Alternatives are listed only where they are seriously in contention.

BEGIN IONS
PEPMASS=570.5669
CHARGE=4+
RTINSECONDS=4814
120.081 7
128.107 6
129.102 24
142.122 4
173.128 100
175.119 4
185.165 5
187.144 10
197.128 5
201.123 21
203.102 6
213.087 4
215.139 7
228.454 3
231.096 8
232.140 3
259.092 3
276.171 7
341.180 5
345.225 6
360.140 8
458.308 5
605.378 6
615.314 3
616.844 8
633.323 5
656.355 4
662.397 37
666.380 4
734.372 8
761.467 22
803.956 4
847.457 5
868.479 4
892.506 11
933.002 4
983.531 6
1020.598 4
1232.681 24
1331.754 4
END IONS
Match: TVITEEFKVPDKMVGFIIGR - high, 99%
Modified residues: none
Formula: C105H171N25O29S
Monoisotopic mass: 2278.2395 Da
Precursor error: -0.5 ppm
Backbone bonds with an ion: 16 of 19
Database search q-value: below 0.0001
Source protein: Far upstream element-binding protein 3 (FUBP3, Q96I24)
Position in protein: 76-95
Observed mass: 2278.238 Da
Assignments:
* 120.081 = F immonium
* 173.128 = a2
* 175.119 = y1
* 187.144 = internal IT-CO
* 197.128 = internal VP
* 201.123 = b2
* 203.102 = internal TE-CO
* 213.087 = internal PD
* 215.139 = internal IT
* 231.096 = internal TE
* 232.140 = y2
* 259.092 = internal EE
* 276.171 = internal FK
* 341.180 = internal PDK
* 345.225 = y3
* 360.140 = internal TEE
* 458.308 = y4
* 605.378 = y5
* 616.844 = y11 2+
* 662.397 = y6
* 666.380 = y12 2+
* 761.467 = y7
* 803.956 = y14 2+
* 868.479 = y15 2+
* 892.506 = y8
* 933.002 = y16 2+
* 983.531 = y17 2+
* 1020.598 = y9
* 1232.681 = y11
* 1331.754 = y12

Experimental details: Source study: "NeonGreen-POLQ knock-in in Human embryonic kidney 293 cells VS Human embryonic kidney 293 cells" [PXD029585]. Source species: Homo sapiens. Sample conditions: strain: HEK-293T; material: nuclear extract; extract: mNeonGreen-Trap immunoprecipitation. Peptides were produced with trypsin as the protease. The instrument in this experiment was Orbitrap Exploris 480; ions were fragmented by HCD.